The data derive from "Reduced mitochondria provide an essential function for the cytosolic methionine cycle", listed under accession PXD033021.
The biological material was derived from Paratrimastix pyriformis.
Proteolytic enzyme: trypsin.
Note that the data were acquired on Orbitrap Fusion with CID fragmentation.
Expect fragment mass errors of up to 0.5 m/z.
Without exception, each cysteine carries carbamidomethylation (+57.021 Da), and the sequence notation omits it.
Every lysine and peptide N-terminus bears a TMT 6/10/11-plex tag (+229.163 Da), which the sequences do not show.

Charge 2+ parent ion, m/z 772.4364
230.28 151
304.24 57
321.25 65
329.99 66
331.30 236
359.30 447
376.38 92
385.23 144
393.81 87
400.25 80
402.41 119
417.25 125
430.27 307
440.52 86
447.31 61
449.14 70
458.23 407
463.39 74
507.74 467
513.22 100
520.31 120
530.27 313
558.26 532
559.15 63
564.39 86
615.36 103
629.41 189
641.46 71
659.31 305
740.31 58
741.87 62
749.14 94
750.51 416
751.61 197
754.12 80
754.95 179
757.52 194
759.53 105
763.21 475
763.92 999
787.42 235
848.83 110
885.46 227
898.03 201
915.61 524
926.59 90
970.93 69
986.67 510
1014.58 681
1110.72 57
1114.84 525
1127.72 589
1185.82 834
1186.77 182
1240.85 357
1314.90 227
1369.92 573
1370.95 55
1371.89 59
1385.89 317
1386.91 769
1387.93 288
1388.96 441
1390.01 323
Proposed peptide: EAQTQQVLLER (99%)
Modified residues: only the fixed ones | Theoretical neutral mass: 1542.8569 Da | Error: +0.9 ppm | Share of listed intensity explained: 59% | Bond coverage: 10 of 10 | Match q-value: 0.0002 | Protein's organism: Paratrimastix pyriformis
Assigned peaks: 304.24 -> y2, 417.25 -> y3, 629.41 -> y5, 757.52 -> y6, 885.46 -> y7, 986.67 -> y8, 1114.84 -> y9, 1185.82 -> y10, 359.30 -> b1, 430.27 -> b2, 558.26 -> b3, 659.31 -> b4, 787.42 -> b5, 915.61 -> b6, 1014.58 -> b7, 1127.72 -> b8, 1240.85 -> b9, 1369.92 -> b10, 400.25 -> y3-17, 641.46 -> b4-18, 1110.72 -> b8-17, 331.30 -> a1, 402.41 -> a2, 759.53 -> a5, 530.27 -> y4 or a3, 763.92 -> p-18(2+), 559.15 -> b3+i, 1186.77 -> y10+i, 1370.95 -> b10+i